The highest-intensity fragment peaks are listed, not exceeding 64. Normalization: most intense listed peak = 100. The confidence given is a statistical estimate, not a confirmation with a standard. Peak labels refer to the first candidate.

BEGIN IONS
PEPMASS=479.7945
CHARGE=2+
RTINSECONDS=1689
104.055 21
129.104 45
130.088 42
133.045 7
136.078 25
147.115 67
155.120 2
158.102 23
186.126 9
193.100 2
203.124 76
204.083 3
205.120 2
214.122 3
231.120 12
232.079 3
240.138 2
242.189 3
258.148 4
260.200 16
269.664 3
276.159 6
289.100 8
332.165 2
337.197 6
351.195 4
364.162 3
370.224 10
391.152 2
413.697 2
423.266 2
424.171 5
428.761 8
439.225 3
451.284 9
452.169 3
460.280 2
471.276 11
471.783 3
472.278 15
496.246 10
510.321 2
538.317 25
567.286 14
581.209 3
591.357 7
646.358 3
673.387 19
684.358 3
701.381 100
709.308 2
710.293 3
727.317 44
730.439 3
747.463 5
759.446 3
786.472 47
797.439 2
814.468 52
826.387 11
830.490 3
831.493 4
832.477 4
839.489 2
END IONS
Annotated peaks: -
Top hit: no confident match
Observed mass: 957.574 Da

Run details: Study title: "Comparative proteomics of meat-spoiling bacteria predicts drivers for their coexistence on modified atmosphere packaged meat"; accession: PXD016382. Experimental condition: material: bacterial cells; medium: meat simulation medium; time: exponential growth phase. Cleavage enzyme: trypsin. Instrument: Q Exactive HF-X, HCD.